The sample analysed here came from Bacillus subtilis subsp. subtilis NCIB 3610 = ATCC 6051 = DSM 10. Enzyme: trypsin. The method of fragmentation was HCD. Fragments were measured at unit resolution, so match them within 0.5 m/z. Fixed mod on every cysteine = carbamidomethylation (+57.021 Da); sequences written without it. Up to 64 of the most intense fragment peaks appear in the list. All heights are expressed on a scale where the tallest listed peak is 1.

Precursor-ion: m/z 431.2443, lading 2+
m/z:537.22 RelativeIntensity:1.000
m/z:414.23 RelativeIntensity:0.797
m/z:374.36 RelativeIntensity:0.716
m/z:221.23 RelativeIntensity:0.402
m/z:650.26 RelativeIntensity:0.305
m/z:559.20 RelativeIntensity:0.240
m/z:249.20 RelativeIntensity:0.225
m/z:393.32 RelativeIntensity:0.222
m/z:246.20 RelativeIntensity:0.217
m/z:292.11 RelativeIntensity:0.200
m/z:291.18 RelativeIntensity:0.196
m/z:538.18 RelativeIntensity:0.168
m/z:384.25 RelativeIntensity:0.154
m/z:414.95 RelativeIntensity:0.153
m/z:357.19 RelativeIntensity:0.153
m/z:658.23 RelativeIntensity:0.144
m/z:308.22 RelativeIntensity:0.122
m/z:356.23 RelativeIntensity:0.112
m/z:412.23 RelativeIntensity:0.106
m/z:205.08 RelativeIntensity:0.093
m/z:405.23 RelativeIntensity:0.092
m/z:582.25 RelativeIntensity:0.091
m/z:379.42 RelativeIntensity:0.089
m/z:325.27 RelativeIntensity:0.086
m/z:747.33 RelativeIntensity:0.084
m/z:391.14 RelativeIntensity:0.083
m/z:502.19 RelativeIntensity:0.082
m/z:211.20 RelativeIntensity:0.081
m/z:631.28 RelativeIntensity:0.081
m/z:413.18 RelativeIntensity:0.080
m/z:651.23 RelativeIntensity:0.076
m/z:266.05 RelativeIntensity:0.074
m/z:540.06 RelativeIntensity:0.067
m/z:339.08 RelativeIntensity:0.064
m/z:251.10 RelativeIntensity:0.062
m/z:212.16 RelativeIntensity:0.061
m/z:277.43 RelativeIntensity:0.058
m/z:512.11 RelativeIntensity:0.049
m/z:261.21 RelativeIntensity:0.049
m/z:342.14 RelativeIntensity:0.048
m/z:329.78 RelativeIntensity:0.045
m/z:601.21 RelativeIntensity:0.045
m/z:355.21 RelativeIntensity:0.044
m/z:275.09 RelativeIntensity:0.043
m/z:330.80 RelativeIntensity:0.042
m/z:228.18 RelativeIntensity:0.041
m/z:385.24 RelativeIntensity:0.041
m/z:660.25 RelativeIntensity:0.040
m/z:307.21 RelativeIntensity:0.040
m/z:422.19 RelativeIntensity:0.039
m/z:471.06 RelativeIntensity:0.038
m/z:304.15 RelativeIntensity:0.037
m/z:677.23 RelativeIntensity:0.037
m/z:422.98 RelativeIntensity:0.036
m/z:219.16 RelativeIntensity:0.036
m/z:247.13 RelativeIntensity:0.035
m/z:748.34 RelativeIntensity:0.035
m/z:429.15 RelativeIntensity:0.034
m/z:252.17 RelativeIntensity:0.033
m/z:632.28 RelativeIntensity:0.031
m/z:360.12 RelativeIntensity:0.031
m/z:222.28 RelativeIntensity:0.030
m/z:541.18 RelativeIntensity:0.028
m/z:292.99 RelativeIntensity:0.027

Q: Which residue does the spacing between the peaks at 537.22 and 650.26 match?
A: The step is 113.04; leucine or isoleucine (L/I) has residue mass 113.08 and matches it.

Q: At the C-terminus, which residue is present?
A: Lysine, written K.

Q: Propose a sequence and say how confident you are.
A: NPLYQVK, 99%

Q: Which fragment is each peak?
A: y2 (246.20) | y4 (537.22) | y5 (650.26) | y6 (747.33) | b3 (325.27) | y2-H2O (228.18) | y3-H2O (356.23) | y3-NH3 (357.19) | b3-H2O (307.21) | b3-NH3 (308.22) | y3 or y6++ (374.36) | y4 iso1 (538.18) | y5 iso1 (651.23) | y6 iso1 (748.34)

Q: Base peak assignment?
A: Peak at m/z 537.22, assigned y4: the last 4 residues (YQVK), charge 1+.